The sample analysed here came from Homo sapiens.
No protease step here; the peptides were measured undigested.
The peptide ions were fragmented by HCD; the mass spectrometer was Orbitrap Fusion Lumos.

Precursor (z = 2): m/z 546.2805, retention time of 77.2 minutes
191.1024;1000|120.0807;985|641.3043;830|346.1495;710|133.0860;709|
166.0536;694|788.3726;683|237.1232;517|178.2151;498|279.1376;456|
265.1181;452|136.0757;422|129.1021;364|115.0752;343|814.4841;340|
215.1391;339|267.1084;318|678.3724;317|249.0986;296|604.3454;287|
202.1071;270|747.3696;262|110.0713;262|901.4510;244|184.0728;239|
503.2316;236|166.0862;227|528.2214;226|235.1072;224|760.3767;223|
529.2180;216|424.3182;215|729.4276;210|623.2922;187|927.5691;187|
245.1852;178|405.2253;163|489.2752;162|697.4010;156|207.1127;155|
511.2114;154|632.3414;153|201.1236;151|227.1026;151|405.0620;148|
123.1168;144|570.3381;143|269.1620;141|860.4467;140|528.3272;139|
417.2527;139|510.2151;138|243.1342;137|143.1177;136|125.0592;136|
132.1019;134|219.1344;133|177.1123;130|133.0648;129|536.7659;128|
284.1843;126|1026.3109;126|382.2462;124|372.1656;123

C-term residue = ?
Alanine, i.e. A.

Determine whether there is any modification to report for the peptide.
No, none to report.

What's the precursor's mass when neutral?
First m/z − 1.00728, then × 2: 1090.546 Da.

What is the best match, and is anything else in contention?
EHFNIFLTA
Assignment confidence: 99%
Alternatives: none close

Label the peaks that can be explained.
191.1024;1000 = y2|120.0807;985 = Imm-F|641.3043;830 = b5|346.1495;710 = ?|133.0860;709 = ?|
166.0536;694 = ?|788.3726;683 = b6|237.1232;517 = ?|178.2151;498 = ?|279.1376;456 = ?|
265.1181;452 = ?|136.0757;422 = ?|129.1021;364 = ?|115.0752;343 = ?|814.4841;340 = ?|
215.1391;339 = ?|267.1084;318 = b2|678.3724;317 = ?|249.0986;296 = b2-18|604.3454;287 = ?|
202.1071;270 = ?|747.3696;262 = ?|110.0713;262 = Imm-H|901.4510;244 = b7|184.0728;239 = ?|
503.2316;236 = ?|166.0862;227 = ?|528.2214;226 = b4|235.1072;224 = ?|760.3767;223 = a6|
529.2180;216 = ?|424.3182;215 = ?|729.4276;210 = ?|623.2922;187 = b5-18|927.5691;187 = ?|
245.1852;178 = ?|405.2253;163 = ?|489.2752;162 = ?|697.4010;156 = ?|207.1127;155 = ?|
511.2114;154 = ?|632.3414;153 = ?|201.1236;151 = ?|227.1026;151 = ?|405.0620;148 = ?|
123.1168;144 = ?|570.3381;143 = ?|269.1620;141 = ?|860.4467;140 = ?|528.3272;139 = ?|
417.2527;139 = ?|510.2151;138 = ?|243.1342;137 = ?|143.1177;136 = ?|125.0592;136 = ?|
132.1019;134 = ?|219.1344;133 = ?|177.1123;130 = ?|133.0648;129 = ?|536.7659;128 = ?|
284.1843;126 = ?|1026.3109;126 = ?|382.2462;124 = ?|372.1656;123 = ?

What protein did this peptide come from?
Sorting nexin-30 (SNX30, Q5VWJ9), residues 197 to 205.

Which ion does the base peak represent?
m/z 191.1024 is assigned as y2, that is, the last 2 residues (TA), charge 1+.